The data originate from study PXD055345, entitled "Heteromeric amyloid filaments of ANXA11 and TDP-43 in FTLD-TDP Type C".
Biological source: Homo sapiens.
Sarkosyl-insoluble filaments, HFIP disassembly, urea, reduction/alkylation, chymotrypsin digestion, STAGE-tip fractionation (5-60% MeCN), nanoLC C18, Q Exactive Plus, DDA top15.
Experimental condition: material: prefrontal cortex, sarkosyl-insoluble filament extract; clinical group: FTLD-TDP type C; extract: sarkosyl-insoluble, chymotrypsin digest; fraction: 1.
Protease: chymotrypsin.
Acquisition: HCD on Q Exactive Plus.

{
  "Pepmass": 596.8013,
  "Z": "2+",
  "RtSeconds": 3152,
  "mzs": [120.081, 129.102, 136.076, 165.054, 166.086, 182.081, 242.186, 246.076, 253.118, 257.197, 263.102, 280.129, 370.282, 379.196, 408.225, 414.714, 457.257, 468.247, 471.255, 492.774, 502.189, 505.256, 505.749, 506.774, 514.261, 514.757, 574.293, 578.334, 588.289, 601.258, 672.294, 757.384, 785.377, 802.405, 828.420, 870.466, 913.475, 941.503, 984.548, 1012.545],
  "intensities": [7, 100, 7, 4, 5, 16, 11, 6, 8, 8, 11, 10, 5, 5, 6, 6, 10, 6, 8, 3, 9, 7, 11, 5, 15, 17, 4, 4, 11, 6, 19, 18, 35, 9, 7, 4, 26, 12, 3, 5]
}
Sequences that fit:
  DRDDVALKNF | very high
Theoretical neutral mass: 1191.5884 Da; Mass error: -0.3 ppm; Bonds covered: 6 of 9; Order taken from the database: D1-D4
Peaks accounted for: 166.086 y1; 280.129 y2; 408.225 y3; 502.189 b4; 601.258 b5; 672.294 b6; 785.377 b7; 913.475 b8; 514.261 b9^2; 263.102 y2-NH3; 505.256 b9-H2O^2; 505.749 b9-NH3^2; 757.384 a7; 588.289 prec-NH3^2; 120.081 imm(F)